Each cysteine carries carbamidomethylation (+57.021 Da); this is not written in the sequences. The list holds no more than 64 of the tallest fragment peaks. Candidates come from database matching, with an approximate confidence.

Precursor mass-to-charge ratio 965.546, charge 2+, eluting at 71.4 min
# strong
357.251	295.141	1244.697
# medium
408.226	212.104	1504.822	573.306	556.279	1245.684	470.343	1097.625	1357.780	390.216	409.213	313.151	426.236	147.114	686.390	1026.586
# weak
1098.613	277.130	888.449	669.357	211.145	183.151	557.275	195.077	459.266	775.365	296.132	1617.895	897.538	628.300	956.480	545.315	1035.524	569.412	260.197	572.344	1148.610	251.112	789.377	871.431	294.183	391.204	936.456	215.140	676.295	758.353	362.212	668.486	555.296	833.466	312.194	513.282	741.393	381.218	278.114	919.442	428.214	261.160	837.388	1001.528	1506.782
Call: NPTLFIFAENDVVIPLK
Conf.: 99%
Lower-ranked matches: none
Formula: C92H144N20O25
Explained intensity: 67%
Observed mass: 1929.077 Da
Stretches of unproven order: N1-P2, N10-V12, V13-I14
Interpreted peaks:
- 147.114: y_1+
- 183.151: internal IP-CO
- 195.077: b_2-NH3+
- 211.145: internal IP
- 212.104: b_2+
- 215.140: internal TL
- 260.197: y_2+
- 261.160: internal LF
- 294.183: internal PTL-H2O
- 295.141: b_3-H2O+
- 312.194: internal PTL
- 313.151: b_3+
- 357.251: y_3+
- 362.212: internal TLF
- 408.226: b_4-H2O+
- 409.213: b_4-NH3+
- 426.236: b_4+
- 428.214: internal NDVV
- 459.266: internal PTLF
- 545.315: a_5+
- 555.296: b_5-H2O+
- 556.279: b_5-NH3+
- 569.412: y_5+
- 572.344: internal PTLFI
- 573.306: b_5+
- 669.357: b_6-NH3+
- 686.390: b_6+
- 833.466: b_7+
- 897.538: y_8+
- 1026.586: y_9+
- 1097.625: y_10+
- 1244.697: y_11+
- 1357.780: y_12+

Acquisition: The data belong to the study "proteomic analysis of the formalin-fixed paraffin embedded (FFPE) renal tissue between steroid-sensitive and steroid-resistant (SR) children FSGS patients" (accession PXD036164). The sample originates from Homo sapiens. Sample details: material: kidney biopsy, formalin-fixed paraffin-embedded; clinical group: focal segmental glomerulosclerosis (children). Digestion enzyme: trypsin. Instrument and fragmentation method: Q Exactive HF, HCD.